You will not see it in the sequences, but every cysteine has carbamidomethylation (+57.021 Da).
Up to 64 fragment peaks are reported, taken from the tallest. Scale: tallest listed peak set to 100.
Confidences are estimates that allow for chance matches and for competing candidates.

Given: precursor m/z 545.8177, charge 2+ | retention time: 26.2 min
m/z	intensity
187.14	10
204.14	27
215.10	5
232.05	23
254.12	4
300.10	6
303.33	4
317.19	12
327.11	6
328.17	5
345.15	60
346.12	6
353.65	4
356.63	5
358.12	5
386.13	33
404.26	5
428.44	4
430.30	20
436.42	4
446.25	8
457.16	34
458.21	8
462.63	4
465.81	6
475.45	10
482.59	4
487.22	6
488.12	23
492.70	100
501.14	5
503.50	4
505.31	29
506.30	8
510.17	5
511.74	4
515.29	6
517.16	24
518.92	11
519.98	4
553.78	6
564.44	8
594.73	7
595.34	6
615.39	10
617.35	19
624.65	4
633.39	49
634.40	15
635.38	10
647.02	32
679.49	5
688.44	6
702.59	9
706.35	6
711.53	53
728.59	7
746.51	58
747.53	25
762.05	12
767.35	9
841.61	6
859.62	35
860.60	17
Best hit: CAIIKTSLGK
Confidence in the match: firm, 99%
Formula: C47H87N13O14S; Calculated monoisotopic mass: 1089.6216 Da; Precursor mass error: -0.7 ppm; Share of listed intensity explained: 46%; Cleavages seen: 7 of 9; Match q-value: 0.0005; Organism: Gallus gallus; Neutral mass: 1089.621 Da
Assigned peaks: 187.14: y2-NH3, 204.14: y2, 232.05: b2, 300.10: y3-NH3, 317.19: y3 or a3, 327.11: b3-H2O, 345.15: b3, 404.26: y4, 430.30: y8++ or a4, 458.21: b4, 465.81: y9++, 487.22: y5-H2O, 505.31: y5, 506.30: y5 isotope, 615.39: y6-H2O, 633.39: y6, 634.40: y6 isotope, 746.51: y7, 747.53: y7 isotope, 841.61: y8-H2O, 859.62: y8, 860.60: y8 isotope

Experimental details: Organism(s): Gallus gallus. Experimental condition: strain: Lohmann Tradition laying hens; material: egg vitelline membrane; time: 28 days storage; treatment: storage at 20 °C. Digest: trypsin. The mass spectrometer used for acquisition was LTQ Orbitrap Velos. Fragments were measured at unit resolution, so match them within 0.5 m/z.